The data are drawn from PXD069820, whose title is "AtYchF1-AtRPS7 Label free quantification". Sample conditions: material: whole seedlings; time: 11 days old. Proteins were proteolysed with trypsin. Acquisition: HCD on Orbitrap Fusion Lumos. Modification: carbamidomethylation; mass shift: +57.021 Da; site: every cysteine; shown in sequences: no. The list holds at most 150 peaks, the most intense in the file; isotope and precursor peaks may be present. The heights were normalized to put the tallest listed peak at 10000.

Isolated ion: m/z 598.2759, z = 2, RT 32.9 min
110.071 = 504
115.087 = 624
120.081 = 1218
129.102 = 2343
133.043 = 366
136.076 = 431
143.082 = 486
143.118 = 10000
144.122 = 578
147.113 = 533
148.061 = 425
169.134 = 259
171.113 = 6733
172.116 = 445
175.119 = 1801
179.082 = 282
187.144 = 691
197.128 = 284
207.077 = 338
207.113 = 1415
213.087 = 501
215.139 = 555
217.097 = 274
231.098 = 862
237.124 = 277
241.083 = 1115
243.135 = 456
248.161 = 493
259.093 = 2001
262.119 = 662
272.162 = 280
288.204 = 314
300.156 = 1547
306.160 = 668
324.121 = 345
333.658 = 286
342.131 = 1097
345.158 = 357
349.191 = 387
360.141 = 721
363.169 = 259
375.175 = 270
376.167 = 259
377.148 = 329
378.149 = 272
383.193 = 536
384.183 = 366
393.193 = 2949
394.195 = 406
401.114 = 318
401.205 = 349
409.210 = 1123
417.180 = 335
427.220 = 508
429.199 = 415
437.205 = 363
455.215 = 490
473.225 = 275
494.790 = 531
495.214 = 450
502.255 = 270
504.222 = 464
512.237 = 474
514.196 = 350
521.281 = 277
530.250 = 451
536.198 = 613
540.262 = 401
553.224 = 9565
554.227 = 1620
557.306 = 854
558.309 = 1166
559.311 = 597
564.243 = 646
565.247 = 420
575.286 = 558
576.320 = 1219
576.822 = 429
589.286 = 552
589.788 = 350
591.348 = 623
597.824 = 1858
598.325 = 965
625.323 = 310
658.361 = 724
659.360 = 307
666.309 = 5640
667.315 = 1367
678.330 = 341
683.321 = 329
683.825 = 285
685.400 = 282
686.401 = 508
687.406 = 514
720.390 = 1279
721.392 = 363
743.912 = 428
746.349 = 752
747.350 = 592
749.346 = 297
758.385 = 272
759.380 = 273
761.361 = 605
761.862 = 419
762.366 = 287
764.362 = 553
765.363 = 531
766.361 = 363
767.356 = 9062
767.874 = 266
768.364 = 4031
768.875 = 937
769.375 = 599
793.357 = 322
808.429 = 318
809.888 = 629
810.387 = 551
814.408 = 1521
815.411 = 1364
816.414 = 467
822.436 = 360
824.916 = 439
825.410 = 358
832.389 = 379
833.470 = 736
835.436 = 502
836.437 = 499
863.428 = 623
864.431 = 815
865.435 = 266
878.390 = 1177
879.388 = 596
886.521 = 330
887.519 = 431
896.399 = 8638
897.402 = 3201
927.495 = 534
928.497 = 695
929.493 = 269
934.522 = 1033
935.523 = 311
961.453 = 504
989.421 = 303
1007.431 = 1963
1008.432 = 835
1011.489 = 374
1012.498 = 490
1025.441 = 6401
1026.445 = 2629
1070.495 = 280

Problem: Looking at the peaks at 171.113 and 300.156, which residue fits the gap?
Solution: gap=129.043; residue=glutamate (E); residue mass=129.043

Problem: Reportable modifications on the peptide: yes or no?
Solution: None to report.

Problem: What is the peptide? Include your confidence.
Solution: GLEETICSMR
Confidence in the match: firm

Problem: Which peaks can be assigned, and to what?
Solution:
y1 +R: 175.119
y2 +M: 306.160
y3 +S: 393.193
y4 +C: 553.224
y5 +I: 666.309
y5²⁺: 333.658
y6 +T: 767.356
y6²⁺: 384.183
y7 +E: 896.399
y8 +E: 1025.441
b2 +GL: 171.113
b3 +E: 300.156
b4 +E: 429.199
b5 +T: 530.250
y3-NH3: 376.167
y4-NH3: 536.198
y6-H2O: 749.346
y7-H2O: 878.390
y8-H2O: 1007.431
y8-H2O²⁺: 504.222
b5-H2O: 512.237
b6-H2O: 625.323
a2: 143.118
a3: 272.162
a4: 401.205
a5: 502.255
int TI-CO: 187.144
int TI-H2O: 197.128
int ET-H2O: 213.087
int TI: 215.139
int ET: 231.098
int EE-H2O: 241.083
int LE: 243.135
int EE: 259.093
int EET-H2O: 342.131
int EET: 360.141
int LEET: 473.225
imm C(cam): 133.043
a2 13C: 144.122
b2 13C: 172.116
y3 13C: 394.195
y4 13C: 554.227
y5 13C: 667.315
y6 13C: 768.364
y6 13C2: 769.375
y7-H2O 13C: 879.388
y7 13C: 897.402
y8-H2O 13C: 1008.432
y8 13C: 1026.445

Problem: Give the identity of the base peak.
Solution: m/z 143.118 corresponds to a2, i.e. the first 2 residues (GL), charge 1+, minus CO.